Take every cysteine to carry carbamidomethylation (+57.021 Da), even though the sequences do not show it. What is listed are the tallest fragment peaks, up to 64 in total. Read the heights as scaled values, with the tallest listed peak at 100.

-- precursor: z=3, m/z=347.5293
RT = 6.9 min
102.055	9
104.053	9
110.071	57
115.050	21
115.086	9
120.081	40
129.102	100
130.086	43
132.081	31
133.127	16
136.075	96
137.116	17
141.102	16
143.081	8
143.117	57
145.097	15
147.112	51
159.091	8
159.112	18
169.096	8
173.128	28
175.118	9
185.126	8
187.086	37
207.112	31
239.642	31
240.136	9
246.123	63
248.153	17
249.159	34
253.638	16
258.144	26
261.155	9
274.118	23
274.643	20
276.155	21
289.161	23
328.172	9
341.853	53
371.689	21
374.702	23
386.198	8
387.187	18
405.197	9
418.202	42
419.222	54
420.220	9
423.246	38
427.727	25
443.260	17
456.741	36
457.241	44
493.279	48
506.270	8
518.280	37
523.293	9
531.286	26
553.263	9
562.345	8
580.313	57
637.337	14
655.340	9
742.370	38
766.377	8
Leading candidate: KGISHLEEK
How sure: 99%
PTMs: none
Elemental formula: C45H77N13O15
Calculated mass: 1039.5662 Da
Explained intensity: 39%
Bonds covered: 7 of 8
From protein: Splicing factor Cactin (CACTIN, Q8WUQ7)
Protein positions: 219-227
Observed mass: 1039.566 Da
Order not shown by the fragments: G2-I3
Peak annotations:
mz,ion
147.112,y1
276.155,y2
405.197,y3
518.280,y4
655.340,y5
328.172,y5(2+)
742.370,y6
371.689,y6(2+)
456.741,y8(2+)
523.293,b5
129.102,y1-18
130.086,y1-17
258.144,y2-18
387.187,y3-18
419.222,y7-18(2+)
169.096,b2-17
141.102,b3-18(2+)
506.270,b5-17
253.638,b5-17(2+)
374.702,b7-17(2+)
341.853,parent-17(3+)
102.055,Imm-E
110.071,Imm-H

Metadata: Derived from Homo sapiens. Sample details: extract: whole proteome; method: triplex SILAC (light/medium/heavy), basic reversed-phase fractionation, Q Exactive; silac mix: light lenalidomide 1 uM, medium lenalidomide 10 uM, heavy DMSO; fraction: 09. The proteins were cleaved with trypsin. How were the ions fragmented? By HCD.